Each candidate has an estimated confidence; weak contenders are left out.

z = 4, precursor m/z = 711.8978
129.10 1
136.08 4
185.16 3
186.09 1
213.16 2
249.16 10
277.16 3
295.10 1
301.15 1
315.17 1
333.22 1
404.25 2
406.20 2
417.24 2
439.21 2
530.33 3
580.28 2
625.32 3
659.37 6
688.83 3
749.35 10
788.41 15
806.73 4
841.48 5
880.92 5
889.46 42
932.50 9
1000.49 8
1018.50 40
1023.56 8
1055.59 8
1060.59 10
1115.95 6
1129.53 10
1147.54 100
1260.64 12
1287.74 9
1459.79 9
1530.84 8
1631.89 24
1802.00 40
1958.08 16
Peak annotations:
129.10	y1-18
185.16	a2
213.16	b2
301.15	internal-KGD
315.17	internal-INS
333.22	y3
404.25	y4
932.50	y9
1060.59	y10
1287.74	y12
1459.79	y14
1530.84	y15
1631.89	y16
1802.00	y18
1958.08	y20
Sequences that fit:
#1 LVINSTTASGVGITATAVQKGDKLDASVK - 0.90
Modified residues: none; Formula: C122H214N34O43; Share of listed intensity explained: 30%; Protein match: Uncharacterized protein (CHLRE_01g013700v5, A8HPF4); Protein positions: 33-61; Measured neutral mass: 2843.562 Da; Order not fixed by the main ion series: L1-V2, I3-S9, G10-V11, G12-I13, T16-A17, V18-Q19, G21-D25, S27-K29
Probably mixed in: YLEETEELLER/2 at m/z 712.35, with b2 277.16, b3 406.20, y3 417.24, y4 530.33, y5 659.37, y6 788.41, y7 889.46, y8 1018.50, y9 1147.54

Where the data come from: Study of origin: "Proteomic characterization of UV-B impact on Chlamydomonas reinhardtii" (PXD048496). The biological material was derived from Chlamydomonas reinhardtii. The study examines how UV-B exposure changes the proteome of the green alga Chlamydomonas reinhardtii, with attention to photoprotection and light-harvesting complex proteins. Cells were exposed to UV-B or kept under a UV-B-blocking filter, both under dim white light, for 16 h, in three biological replicates each. Recorded for this sample: material: cells, membrane-enriched pellet; treatment: control (UV-B blocked); time: 16 h; medium: High Salt Medium. Proteolytic enzyme: trypsin. Analysis was carried out on Q Exactive HF.